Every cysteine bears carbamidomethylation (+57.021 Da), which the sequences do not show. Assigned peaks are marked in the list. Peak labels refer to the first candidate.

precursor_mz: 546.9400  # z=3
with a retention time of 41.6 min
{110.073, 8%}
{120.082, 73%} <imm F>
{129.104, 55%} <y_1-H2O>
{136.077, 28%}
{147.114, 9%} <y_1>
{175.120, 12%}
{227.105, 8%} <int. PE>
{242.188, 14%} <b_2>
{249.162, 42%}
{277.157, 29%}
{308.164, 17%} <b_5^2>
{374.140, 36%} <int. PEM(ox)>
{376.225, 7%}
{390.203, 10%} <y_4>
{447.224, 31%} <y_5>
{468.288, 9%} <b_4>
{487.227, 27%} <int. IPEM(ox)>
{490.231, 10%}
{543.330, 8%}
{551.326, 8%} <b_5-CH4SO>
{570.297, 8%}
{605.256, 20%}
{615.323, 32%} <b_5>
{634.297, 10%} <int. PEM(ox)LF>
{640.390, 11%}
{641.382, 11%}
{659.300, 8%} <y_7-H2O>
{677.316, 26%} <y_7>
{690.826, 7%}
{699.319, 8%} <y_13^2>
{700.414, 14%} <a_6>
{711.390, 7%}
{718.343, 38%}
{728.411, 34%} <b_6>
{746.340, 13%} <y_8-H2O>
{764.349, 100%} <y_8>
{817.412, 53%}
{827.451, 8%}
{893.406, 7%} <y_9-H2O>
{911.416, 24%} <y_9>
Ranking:
- KIPEM(ox)LFSETGGGEK: 0.90
Modified residues: oxidation on M5
Molecular formula: C71H115N17O25S
Calculated mass: 1637.7971 Da
Mass error: +0.7 ppm
Share of listed intensity explained: 65%
From protein: Cytoplasmic dynein 2 heavy chain 1 (DYNC2H1, Q8NCM8)
Taxon: Homo sapiens
Order taken from the database: K1-I2, P3-E4, E9-T10, G12-E14

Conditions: The analysed material came from Homo sapiens. Digestion was done with trypsin. Fragmentation mode: HCD.